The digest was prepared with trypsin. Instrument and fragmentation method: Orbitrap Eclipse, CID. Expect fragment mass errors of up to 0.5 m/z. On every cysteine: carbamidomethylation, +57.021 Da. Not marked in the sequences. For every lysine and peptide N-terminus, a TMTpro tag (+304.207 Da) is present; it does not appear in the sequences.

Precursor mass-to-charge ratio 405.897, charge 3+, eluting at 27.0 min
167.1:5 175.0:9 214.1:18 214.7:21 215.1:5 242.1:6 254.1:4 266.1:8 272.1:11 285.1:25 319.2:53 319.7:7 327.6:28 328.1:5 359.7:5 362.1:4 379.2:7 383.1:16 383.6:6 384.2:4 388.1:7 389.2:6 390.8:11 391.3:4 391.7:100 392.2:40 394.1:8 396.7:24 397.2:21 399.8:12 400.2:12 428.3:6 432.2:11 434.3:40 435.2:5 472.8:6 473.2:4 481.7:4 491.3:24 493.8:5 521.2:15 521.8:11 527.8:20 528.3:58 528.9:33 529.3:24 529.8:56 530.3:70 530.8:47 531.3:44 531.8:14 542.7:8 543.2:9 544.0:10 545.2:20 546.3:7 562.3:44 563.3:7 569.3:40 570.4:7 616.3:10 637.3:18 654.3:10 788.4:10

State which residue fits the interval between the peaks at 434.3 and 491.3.
The spacing comes out at 57.0. That corresponds to glycine (G), residue mass 57.0.

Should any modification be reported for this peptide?
Modifications to report: none.

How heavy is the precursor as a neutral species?
1214.669 Da, from (m/z − 1.00728) × 3.

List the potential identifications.
EGAPERPR, 0.99

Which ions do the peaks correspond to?
y7++ (391.7), b3+ (562.3), b1+ (434.3), y5++ (327.6), b2+ (491.3), y3++ (214.7), b7++ (521.2), p-H2O+++ (400.2), y2+ (272.1), b5+ (788.4), y5+ (654.3), y1+ (175.0), b3+ iso1 (563.3), y3+ (428.3), b6++ (472.8), b1+ iso1 (435.2), y2-H2O+ (254.1)

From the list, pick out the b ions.
b1, b2, b3, b5, b6 and b7.

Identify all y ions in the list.
y1, y2, y3, y5 and y7.

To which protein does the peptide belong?
Molecular chaperone Hsp90 (KY5_3622c, A0A291QA26), residues 305 to 312.

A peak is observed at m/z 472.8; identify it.
That's b6++ at m/z 472.8, in other words the first 6 residues (EGAPER), charge 2+.